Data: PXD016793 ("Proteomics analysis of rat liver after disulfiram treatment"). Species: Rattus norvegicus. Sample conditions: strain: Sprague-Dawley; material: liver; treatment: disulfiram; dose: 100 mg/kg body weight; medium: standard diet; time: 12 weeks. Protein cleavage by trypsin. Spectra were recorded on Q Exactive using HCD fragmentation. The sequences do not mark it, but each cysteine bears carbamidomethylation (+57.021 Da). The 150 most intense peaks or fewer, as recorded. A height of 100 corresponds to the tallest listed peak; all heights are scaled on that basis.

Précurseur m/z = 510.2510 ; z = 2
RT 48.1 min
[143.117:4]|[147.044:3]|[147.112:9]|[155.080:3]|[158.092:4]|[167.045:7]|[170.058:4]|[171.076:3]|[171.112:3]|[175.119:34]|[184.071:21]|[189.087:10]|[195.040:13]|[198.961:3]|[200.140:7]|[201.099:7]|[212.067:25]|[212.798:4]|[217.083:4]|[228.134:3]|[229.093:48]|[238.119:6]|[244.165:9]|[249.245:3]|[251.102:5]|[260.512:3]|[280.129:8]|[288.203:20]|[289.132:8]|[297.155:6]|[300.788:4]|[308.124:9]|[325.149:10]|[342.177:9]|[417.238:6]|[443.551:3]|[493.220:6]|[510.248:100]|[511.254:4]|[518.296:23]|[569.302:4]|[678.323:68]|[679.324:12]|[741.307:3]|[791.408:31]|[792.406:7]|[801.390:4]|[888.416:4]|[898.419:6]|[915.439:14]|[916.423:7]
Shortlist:
  NNICTEIR (0.99)
Mods: only the fixed ones | Formula: C40H70N14O15S | Precursor error: +0.9 ppm | Intensity explained: 66% | Source protein: Alcohol dehydrogenase 6 (Adh6, Q5XI95) | Measured neutral mass: 1018.487 Da | Order not fixed by the main ion series: T5-E6
Ion assignments:
* 158.092 = y1-17
* 175.119 = y1
* 200.140 = NI-28 internal
* 201.099 = a2
* 212.067 = b2-17
* 228.134 = NI internal
* 229.093 = b2
* 288.203 = y2
* 325.149 = b3-17
* 342.177 = b3
* 510.248 = precursor^2
* 518.296 = y4
* 678.323 = y5
* 679.324 = y5 M+1
* 791.408 = y6
* 792.406 = y6 M+1
* 888.416 = y7-17